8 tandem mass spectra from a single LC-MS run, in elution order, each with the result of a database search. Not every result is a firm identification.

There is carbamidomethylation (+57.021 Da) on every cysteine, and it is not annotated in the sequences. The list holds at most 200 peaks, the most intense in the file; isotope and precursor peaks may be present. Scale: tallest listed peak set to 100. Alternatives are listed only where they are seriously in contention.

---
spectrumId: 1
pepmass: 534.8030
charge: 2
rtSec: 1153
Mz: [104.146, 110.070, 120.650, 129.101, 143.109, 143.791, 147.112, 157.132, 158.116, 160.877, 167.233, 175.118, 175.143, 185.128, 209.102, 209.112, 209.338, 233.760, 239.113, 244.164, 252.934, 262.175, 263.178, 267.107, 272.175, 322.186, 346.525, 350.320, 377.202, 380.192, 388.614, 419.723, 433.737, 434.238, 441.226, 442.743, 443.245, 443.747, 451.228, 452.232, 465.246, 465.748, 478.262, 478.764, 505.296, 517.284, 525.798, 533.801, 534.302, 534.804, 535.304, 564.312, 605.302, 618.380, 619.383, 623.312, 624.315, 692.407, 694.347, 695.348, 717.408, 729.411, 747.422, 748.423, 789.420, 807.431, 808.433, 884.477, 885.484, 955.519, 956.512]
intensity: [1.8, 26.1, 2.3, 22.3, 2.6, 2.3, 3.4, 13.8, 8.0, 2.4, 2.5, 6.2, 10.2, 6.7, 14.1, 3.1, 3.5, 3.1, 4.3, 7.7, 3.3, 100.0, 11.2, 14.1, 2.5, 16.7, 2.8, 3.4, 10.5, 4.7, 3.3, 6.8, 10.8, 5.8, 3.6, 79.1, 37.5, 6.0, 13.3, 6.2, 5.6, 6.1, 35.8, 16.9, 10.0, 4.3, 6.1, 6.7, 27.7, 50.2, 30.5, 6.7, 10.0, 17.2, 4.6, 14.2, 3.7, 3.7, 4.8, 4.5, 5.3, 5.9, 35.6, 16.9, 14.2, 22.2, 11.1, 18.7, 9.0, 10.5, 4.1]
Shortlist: unknown

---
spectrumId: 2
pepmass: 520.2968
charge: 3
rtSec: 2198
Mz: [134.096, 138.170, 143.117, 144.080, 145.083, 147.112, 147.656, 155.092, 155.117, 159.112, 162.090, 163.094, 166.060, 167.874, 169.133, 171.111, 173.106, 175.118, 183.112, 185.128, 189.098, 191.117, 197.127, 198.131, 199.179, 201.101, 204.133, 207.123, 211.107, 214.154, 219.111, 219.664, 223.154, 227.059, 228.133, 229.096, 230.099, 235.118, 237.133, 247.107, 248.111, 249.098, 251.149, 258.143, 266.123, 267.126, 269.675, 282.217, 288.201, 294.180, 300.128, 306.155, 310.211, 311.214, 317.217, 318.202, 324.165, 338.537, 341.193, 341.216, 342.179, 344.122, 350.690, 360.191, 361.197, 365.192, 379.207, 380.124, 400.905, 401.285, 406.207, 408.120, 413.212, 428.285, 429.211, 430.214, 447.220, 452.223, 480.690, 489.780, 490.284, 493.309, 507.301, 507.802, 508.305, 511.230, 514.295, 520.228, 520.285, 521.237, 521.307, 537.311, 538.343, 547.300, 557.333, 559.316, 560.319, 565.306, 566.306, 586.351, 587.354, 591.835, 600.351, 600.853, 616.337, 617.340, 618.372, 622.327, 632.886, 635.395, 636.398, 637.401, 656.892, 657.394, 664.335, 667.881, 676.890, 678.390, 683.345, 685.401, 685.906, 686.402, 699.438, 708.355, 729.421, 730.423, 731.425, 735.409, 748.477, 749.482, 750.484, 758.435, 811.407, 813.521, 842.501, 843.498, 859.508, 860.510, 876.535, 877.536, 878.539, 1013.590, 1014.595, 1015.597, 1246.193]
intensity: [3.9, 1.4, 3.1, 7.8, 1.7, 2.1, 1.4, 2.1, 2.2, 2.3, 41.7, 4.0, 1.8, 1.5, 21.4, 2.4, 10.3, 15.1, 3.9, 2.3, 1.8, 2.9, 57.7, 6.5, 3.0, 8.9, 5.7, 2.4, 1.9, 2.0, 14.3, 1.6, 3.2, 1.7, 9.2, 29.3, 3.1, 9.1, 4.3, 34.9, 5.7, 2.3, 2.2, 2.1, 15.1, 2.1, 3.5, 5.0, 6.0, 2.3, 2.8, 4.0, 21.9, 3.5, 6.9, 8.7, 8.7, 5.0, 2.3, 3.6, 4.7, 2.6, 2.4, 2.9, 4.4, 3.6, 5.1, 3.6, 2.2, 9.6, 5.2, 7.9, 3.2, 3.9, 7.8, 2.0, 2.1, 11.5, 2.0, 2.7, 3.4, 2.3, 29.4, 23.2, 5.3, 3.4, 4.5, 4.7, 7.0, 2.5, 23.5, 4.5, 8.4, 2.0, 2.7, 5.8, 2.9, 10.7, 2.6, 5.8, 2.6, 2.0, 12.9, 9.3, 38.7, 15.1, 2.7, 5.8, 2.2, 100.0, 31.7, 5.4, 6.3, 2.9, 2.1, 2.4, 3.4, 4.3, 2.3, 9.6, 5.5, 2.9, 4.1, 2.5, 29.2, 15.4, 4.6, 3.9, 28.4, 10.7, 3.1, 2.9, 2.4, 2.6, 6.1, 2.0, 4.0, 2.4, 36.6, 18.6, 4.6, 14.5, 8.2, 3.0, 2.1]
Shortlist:
- [Acetyl]-FGISVHQIPHILR 0.85
- none of these 0.15
Theoretical neutral mass: 1557.8780 Da; Mass error: -6.0 ppm
Annotated peaks: internal GI-CO (143.117) | a1 (162.090) | a1 13C (163.094) | internal GI (171.111) | y1 (175.118) | internal PH-CO (207.123) | a2 (219.111) | internal HI-CO (223.154) | b2-H2O (229.096) | b2-H2O 13C (230.099) | internal PH (235.118) | internal VH (237.133) | b2 (247.107) | b2 13C (248.111) | internal HI (251.149) | internal GIS (258.143) | internal HQ (266.123) | internal HQ 13C (267.126) | y4++ (269.675) | y2 (288.201) | internal SVH-H2O (306.155) | y5++ (318.202) | internal SVH (324.165) | b6++ (342.179) | b3 (360.191) | internal VHQ (365.192) | internal HQI (379.207) | y3 (401.285) | b7++ (406.207) | b4-H2O (429.211) | b4-H2O 13C (430.214) | b4 (447.220) | internal SVHQ (452.223) | y8++ (507.301) | y8++ 13C (507.802) | y8++ 13C2 (508.305) | precursor-H2O+++ (514.295) | y4 (538.343) | y10-NH3++ (591.835) | y10++ (600.351) | y10++ 13C (600.853) | y5-NH3 (618.372) | y5 (635.395) | y5 13C (636.398) | y5 13C2 (637.401) | y11++ (656.892) | y11++ 13C (657.394) | y12-NH3++ (676.890) | b6 (683.345) | y12++ (685.401) | y12++ 13C (685.906) | y12++ 13C2 (686.402) | y6 (748.477) | y6 13C (749.482) | y6 13C2 (750.484) | b7 (811.407) | y7-NH3 (859.508) | y7-NH3 13C (860.510) | y7 (876.535) | y7 13C (877.536) | y7 13C2 (878.539) | y8 (1013.590) | y8 13C (1014.595) | y8 13C2 (1015.597)

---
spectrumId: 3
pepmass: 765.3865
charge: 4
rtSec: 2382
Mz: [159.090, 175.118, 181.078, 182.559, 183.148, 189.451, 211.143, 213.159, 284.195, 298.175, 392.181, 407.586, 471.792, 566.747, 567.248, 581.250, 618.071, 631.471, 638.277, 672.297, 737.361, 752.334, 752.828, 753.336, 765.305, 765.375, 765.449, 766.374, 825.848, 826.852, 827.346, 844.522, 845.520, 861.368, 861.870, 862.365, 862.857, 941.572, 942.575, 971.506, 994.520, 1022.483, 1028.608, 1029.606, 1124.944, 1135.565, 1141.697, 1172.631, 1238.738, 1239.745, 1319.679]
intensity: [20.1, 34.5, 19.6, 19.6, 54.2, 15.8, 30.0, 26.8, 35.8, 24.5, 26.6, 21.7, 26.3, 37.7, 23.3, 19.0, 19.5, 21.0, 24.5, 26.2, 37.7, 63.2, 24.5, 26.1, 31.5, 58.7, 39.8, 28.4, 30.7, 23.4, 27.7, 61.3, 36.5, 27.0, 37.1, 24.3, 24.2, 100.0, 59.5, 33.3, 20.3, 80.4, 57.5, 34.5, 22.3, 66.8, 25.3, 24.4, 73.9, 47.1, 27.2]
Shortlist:
- GAWHEWDIHE[Methyl]IDM[Oxidation]AVPLSPSEVLLKR 0.35
- none of these 0.65
Annotated peaks: Imm-W (159.090) | y1 (175.118) | internal PL-CO (183.148) | internal PL (211.143) | internal VL (213.159) | internal PLS (298.175) | b9++ (566.747) | b9++ 13C (567.248) | b5 (581.250) | b10++ (638.277) | b12++ (752.334) | b13++ (825.848) | y7 (844.522) | y7 13C (845.520) | b14++ (861.368) | b14++ 13C (861.870) | b14++ 13C2 (862.365) | y8 (941.572) | y8 13C (942.575) | y9 (1028.608) | y9 13C (1029.606) | y10 (1141.697) | y11 (1238.738) | y11 13C (1239.745)

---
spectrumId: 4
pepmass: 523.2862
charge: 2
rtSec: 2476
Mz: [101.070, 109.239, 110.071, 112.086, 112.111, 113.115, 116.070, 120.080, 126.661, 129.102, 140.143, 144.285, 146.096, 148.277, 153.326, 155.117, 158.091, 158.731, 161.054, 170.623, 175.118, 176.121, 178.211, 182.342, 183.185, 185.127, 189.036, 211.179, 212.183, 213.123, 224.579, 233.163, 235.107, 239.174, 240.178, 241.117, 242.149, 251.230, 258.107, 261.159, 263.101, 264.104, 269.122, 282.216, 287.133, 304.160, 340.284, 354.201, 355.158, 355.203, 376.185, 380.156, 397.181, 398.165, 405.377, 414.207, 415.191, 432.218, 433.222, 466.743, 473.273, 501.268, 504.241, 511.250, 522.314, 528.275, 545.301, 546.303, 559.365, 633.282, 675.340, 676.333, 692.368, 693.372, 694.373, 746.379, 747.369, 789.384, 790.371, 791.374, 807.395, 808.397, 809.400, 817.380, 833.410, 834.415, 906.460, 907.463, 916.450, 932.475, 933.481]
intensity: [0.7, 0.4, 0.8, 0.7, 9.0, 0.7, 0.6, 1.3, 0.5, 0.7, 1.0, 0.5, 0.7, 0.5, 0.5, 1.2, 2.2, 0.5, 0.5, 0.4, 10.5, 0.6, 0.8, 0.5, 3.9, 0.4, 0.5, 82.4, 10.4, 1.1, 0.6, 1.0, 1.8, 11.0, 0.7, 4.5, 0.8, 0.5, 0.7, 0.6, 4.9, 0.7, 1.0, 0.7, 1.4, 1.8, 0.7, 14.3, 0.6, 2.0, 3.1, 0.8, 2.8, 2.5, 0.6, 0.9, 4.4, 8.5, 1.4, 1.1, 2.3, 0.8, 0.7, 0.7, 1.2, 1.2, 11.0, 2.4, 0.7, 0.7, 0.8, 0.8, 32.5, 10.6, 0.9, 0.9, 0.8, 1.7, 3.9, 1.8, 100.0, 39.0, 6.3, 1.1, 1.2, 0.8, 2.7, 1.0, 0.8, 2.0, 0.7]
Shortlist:
- [Delta:H(2)C(2)]-LVDFIQER 0.75
- none of these 0.25
Annotated peaks: Imm-Q (101.070) | Imm-R-NH3 (112.086) | a1 (112.111) | a1 13C (113.115) | Imm-F (120.080) | y1-NH3 (158.091) | y1 (175.118) | y1 13C (176.121) | a2 (211.179) | a2 13C (212.183) | internal FI-CO (233.163) | internal DF-CO (235.107) | b2 (239.174) | b2 13C (240.178) | internal IQ (242.149) | internal QE (258.107) | internal FI (261.159) | internal DF (263.101) | internal DF 13C (264.104) | y2-NH3 (287.133) | y2 (304.160) | b3 (354.201) | b3 13C (355.203) | internal DFI (376.185) | y3-H2O (414.207) | y3-NH3 (415.191) | y3 (432.218) | y3 13C (433.222) | a4 (473.273) | b4 (501.268) | internal DFIQ (504.241) | y4-NH3 (528.275) | y4 (545.301) | y4 13C (546.303) | y5-NH3 (675.340) | y5 (692.368) | y5 13C (693.372) | y5 13C2 (694.373) | y6-H2O (789.384) | y6-NH3 (790.371) | y6-NH3 13C (791.374) | y6 (807.395) | y6 13C (808.397) | y6 13C2 (809.400) | y7 (906.460) | y7 13C (907.463)

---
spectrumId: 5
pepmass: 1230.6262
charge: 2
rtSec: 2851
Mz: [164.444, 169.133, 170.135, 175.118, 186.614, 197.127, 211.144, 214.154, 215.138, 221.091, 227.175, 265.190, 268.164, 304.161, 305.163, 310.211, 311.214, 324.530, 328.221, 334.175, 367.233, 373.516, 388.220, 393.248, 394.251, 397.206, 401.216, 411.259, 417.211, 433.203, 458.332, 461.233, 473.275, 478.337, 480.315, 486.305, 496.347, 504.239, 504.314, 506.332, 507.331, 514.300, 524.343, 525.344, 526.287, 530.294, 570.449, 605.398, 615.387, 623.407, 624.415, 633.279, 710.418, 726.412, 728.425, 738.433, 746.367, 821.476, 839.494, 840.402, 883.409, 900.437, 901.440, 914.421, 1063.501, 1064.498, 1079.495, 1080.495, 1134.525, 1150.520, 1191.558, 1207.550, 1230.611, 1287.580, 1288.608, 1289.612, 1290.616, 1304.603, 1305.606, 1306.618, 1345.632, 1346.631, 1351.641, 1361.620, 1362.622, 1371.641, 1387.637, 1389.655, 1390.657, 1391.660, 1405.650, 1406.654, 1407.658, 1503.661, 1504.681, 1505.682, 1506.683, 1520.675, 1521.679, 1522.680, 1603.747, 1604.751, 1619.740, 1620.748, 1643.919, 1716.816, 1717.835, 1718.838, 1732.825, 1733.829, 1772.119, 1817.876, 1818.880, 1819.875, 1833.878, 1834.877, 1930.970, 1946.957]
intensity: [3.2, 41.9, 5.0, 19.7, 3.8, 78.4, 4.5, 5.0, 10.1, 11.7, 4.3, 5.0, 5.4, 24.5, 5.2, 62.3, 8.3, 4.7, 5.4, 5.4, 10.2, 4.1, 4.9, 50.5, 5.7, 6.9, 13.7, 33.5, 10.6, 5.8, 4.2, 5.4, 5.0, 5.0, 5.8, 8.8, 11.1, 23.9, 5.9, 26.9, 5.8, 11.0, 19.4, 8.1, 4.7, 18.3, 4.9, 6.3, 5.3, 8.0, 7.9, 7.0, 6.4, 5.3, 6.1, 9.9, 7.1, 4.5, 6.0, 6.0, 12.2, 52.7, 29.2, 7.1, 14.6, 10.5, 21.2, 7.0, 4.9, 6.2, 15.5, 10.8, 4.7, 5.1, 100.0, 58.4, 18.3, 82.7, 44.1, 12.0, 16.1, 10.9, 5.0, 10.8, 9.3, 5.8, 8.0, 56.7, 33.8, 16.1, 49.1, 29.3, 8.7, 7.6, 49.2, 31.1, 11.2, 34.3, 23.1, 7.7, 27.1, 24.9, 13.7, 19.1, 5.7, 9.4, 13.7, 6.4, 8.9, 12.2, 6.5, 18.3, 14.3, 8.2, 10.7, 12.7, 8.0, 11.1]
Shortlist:
- FGIPVLTLVDTP[Oxidation]GAYPGLEAEER 0.25
- none of these 0.75
Annotated peaks: y1 (175.118) | internal GIP (268.164) | y2 (304.161) | y2 13C (305.163) | internal IPV (310.211) | internal IPV 13C (311.214) | internal LTL (328.221) | internal GIPV (367.233) | internal PGLE (397.206) | internal PVLT (411.259) | y3 (433.203) | a5 (486.305) | y4 (504.239) | b5 (514.300) | internal PVLTL (524.343) | internal PVLTL 13C (525.344) | internal PVLTLV (623.407) | y5 (633.279) | b7-H2O (710.418) | b7 (728.425) | y6 (746.367) | y8-NH3 (883.409) | y8 (900.437) | y8 13C (901.440) | y9 (1063.501) | y9 13C (1064.498) | y10 (1134.525) | y11 (1191.558) | y12-NH3 (1287.580) | y12 (1304.603) | y12 13C (1305.606) | y12 13C2 (1306.618) | y13-H2O (1387.637) | y13 (1405.650) | y13 13C (1406.654) | y13 13C2 (1407.658) | y14-NH3 (1503.661) | y14 (1520.675) | y14 13C (1521.679) | y14 13C2 (1522.680) | y15 (1619.740) | y15 13C (1620.748) | y16 (1732.825) | y16 13C (1733.829) | y17 (1833.878) | y17 13C (1834.877) | y18 (1946.957)

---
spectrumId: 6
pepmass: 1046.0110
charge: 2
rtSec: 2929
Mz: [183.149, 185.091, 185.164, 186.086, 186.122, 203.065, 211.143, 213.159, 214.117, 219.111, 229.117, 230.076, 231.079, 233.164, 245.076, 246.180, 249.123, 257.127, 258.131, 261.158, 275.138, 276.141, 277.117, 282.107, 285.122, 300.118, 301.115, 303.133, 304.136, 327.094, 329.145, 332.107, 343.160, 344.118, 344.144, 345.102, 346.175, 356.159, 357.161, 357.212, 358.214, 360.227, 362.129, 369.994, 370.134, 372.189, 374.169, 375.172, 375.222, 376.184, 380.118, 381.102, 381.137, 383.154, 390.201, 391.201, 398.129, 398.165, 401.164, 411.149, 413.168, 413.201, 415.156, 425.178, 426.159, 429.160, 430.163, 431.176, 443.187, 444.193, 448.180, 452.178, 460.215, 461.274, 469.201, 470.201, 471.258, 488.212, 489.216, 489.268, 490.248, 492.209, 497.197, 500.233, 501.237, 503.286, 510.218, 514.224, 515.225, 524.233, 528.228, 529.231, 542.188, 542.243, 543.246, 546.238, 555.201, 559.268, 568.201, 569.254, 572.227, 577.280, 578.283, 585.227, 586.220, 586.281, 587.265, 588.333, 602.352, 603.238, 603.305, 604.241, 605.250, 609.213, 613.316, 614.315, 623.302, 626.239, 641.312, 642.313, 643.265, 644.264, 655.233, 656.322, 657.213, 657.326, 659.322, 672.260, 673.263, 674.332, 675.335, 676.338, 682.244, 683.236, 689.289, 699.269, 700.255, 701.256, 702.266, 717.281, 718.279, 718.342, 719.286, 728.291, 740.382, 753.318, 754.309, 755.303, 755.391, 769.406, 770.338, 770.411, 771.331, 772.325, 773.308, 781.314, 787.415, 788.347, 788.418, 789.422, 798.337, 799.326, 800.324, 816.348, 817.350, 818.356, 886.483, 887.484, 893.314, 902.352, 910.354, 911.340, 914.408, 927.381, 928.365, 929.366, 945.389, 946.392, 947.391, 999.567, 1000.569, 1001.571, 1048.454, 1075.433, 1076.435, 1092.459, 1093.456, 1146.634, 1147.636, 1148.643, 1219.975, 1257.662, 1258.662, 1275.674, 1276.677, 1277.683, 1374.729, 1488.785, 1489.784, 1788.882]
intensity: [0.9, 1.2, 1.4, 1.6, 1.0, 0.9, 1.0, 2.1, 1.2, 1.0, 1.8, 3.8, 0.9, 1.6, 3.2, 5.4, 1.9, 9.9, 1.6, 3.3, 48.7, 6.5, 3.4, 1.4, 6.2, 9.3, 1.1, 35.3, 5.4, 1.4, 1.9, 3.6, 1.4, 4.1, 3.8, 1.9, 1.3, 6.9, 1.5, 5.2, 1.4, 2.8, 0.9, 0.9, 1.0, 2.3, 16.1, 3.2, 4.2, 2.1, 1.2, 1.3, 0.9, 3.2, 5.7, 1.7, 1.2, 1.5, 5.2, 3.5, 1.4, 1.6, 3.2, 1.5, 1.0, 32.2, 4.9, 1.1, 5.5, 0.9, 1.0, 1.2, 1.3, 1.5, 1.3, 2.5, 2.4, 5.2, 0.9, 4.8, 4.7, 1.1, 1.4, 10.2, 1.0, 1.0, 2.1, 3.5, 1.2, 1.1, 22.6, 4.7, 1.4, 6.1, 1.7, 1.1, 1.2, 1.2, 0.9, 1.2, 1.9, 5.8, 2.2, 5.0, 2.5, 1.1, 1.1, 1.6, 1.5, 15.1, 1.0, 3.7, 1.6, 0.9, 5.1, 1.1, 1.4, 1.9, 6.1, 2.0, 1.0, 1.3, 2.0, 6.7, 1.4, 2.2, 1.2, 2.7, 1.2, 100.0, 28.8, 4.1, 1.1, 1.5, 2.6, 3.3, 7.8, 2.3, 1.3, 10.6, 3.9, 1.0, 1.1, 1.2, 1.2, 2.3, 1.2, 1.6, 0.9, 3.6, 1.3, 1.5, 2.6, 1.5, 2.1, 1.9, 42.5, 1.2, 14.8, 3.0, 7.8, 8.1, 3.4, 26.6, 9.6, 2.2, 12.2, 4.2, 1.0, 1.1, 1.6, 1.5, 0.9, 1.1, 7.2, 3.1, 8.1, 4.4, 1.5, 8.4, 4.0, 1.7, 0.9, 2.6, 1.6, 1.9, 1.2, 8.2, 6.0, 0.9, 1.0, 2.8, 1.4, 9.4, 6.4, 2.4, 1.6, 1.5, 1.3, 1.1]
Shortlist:
- [Delta:H(2)C(2)]-EFANDNVEFLVLPSDEVK 0.90
Theoretical neutral mass: 2090.0208 Da; Mass error: -6.4 ppm
Annotated peaks: internal LP-CO (183.149) | internal PS (185.091) | internal LV-CO (185.164) | internal AN (186.086) | internal NV-CO (186.122) | internal SD (203.065) | internal LP (211.143) | internal LV (213.159) | internal NV (214.117) | internal FA (219.111) | internal VE (229.117) | internal ND (230.076) | internal ND 13C (231.079) | internal FL-CO (233.164) | internal DE (245.076) | y2 (246.180) | internal EF-CO (249.123) | internal FL (261.158) | a2 (275.138) | a2 13C (276.141) | internal EF (277.117) | internal PSD-H2O (282.107) | b2-H2O (285.122) | internal PSD (300.118) | internal AND (301.115) | b2 (303.133) | b2 13C (304.136) | internal DNV (329.145) | internal SDE (332.107) | internal NVE (343.160) | internal NDN (344.118) | internal DEV (344.144) | a3 (346.175) | b3-H2O (356.159) | b3-H2O 13C (357.161) | y3-H2O (357.212) | y3-H2O 13C (358.214) | internal FLV (360.227) | internal EFL-H2O (372.189) | b3 (374.169) | b3 13C (375.172) | y3 (375.222) | internal VEF (376.184) | internal EFL (390.201) | internal EFL 13C (391.201) | internal LPSD (413.201) | internal ANDN (415.156) | internal PSDE (429.160) | internal PSDE 13C (430.163) | internal SDEV (431.176) | internal NDNV (443.187) | internal NDNV 13C (444.193) | internal FAND (448.180) | a4 (460.215) | b4-H2O (470.201) | b4 (488.212) | b4 13C (489.216) | internal VEFL (489.268) | y4 (490.248) | internal PSDEV (528.228) | internal PSDEV 13C (529.231) | y5-H2O (559.268) | y5 (577.280) | y5 13C (578.283) | b5-H2O (585.227) | b5 (603.238) | b5 13C (604.241) | y6-H2O (656.322) | y6-H2O 13C (657.326) | y6 (674.332) | y6 13C (675.335) | y6 13C2 (676.338) | a6 (689.289) | b6-H2O (699.269) | b6-NH3 (700.255) | b6-NH3 13C (701.256) | b6 (717.281) | b6 13C (718.279) | b6 13C2 (719.286) | y7-H2O (769.406) | y7-H2O 13C (770.411) | y7 (787.415) | y7 13C (788.418) | y7 13C2 (789.422) | b7-H2O (798.337) | b7-NH3 (799.326) | b7-NH3 13C (800.324) | b7 (816.348) | b7 13C (817.350) | b7 13C2 (818.356) | y8 (886.483) | y8 13C (887.484) | b8-H2O (927.381) | b8-NH3 (928.365) | b8-NH3 13C (929.366) | b8 (945.389) | b8 13C (946.392) | b8 13C2 (947.391) | y9 (999.567) | y9 13C (1000.569) | y9 13C2 (1001.571) | b9-NH3 (1075.433) | b9-NH3 13C (1076.435) | b9 (1092.459) | b9 13C (1093.456) | y10 (1146.634) | y10 13C (1147.636) | y10 13C2 (1148.643) | y11-H2O (1257.662) | y11-H2O 13C (1258.662) | y11 (1275.674) | y11 13C (1276.677) | y11 13C2 (1277.683) | y13 (1488.785) | y13 13C (1489.784) | y16 (1788.882)

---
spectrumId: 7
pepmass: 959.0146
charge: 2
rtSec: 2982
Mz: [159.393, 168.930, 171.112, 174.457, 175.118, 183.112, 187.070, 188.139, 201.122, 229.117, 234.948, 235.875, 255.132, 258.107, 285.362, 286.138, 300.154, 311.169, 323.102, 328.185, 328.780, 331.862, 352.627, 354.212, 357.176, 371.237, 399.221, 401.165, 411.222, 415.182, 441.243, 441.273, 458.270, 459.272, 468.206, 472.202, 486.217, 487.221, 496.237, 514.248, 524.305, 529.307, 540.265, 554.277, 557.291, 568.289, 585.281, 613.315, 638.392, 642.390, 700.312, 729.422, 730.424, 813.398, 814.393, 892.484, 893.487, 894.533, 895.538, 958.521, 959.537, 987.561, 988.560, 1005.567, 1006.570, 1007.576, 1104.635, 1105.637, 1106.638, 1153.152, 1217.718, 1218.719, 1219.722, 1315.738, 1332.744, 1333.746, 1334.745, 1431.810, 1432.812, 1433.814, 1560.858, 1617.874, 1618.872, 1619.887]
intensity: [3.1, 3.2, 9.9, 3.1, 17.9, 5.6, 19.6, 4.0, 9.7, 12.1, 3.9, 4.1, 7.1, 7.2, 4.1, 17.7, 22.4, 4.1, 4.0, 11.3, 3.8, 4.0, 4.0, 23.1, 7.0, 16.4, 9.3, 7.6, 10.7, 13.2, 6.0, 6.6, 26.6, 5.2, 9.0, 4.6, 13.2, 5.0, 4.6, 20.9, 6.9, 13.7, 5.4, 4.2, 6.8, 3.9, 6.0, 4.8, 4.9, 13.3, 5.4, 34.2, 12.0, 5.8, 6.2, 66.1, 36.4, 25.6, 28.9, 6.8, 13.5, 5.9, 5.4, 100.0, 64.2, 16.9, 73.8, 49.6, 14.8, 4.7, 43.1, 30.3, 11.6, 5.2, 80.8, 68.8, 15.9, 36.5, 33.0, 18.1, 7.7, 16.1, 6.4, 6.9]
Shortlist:
- ADLGQ[Deamidated]VDLVIYSLASPVR 0.99
Theoretical neutral mass: 1916.0255 Da; Mass error: -5.7 ppm
Annotated peaks: internal LG (171.112) | y1 (175.118) | internal SL-H2O (183.112) | b2 (187.070) | internal SL (201.122) | internal DL (229.117) | internal DLG (286.138) | b3 (300.154) | internal VDL (328.185) | y3-NH3 (354.212) | b4 (357.176) | y3 (371.237) | internal LGQ[Deamidated]V (399.221) | internal GQ[Deamidated]VD (401.165) | internal DLGQ[Deamidated] (415.182) | y4-NH3 (441.243) | y4 (458.270) | y4 13C (459.272) | b5-H2O (468.206) | b5 (486.217) | b5 13C (487.221) | y5 (529.307) | a6 (557.291) | b6 (585.281) | y6 (642.390) | b7 (700.312) | y7 (729.422) | y7 13C (730.424) | b8 (813.398) | y8 (892.484) | y8 13C (893.487) | y9-H2O (987.561) | y9-H2O 13C (988.560) | y9 (1005.567) | y9 13C (1006.570) | y9 13C2 (1007.576) | y10 (1104.635) | y10 13C (1105.637) | y10 13C2 (1106.638) | y11 (1217.718) | y11 13C (1218.719) | y11 13C2 (1219.722) | y12 (1332.744) | y12 13C (1333.746) | y12 13C2 (1334.745) | y13 (1431.810) | y13 13C (1432.812) | y13 13C2 (1433.814) | y14 (1560.858) | y15 (1617.874) | y15 13C (1618.872) | y15 13C2 (1619.887)

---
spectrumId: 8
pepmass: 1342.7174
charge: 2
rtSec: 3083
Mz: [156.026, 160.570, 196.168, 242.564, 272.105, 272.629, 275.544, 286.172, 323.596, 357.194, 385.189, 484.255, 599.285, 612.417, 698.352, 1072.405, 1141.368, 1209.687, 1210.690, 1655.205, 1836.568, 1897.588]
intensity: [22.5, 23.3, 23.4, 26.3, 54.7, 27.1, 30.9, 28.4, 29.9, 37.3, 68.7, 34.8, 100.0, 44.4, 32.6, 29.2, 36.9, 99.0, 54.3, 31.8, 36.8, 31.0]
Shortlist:
- [Delta:H(2)C(2)]-GGMIVDVFGIEAFLPGSQIDVKPIR 0.40
- none of these 0.60
Annotated peaks: b3 (272.105) | a4 (357.194) | b4 (385.189) | b5 (484.255) | b6 (599.285) | y5 (612.417) | b7 (698.352) | y11 (1209.687) | y11 13C (1210.690)

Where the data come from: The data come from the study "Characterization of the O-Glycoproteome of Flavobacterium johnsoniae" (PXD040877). The specimen is from Flavobacterium johnsoniae UW101. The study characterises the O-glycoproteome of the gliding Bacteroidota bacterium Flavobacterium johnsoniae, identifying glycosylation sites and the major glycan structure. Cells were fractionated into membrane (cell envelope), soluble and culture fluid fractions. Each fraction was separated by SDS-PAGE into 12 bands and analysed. Sample conditions: strain: UW101; material: soluble fraction; extract: SDS-PAGE gel bands, trypsin digest. Digestion protease: trypsin. The instrument used was Orbitrap Fusion Lumos.